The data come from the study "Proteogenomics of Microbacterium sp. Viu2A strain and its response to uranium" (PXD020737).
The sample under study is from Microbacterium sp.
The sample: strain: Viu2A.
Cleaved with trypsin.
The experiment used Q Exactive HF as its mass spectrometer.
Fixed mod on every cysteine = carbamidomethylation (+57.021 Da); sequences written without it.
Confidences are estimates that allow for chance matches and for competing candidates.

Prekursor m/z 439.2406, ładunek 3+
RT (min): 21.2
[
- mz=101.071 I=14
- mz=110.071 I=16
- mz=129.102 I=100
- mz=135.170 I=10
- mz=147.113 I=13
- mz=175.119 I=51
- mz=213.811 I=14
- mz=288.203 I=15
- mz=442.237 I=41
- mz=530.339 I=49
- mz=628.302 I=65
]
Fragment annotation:
175.12  y1
288.20  y2
530.34  y4
442.24  b4
628.30  b6
First choice: GRLDADSANKLR [0.90]
Monoisotopic mass: 1314.7004 Da | Error: -0.3 ppm | Intensity explained: 57% | Backbone bonds with an ion: 5 of 11 | Observed mass: 1314.700 Da | Residues whose order the peaks leave open: G1-D4, A5-D6, S7-A8, N9-K10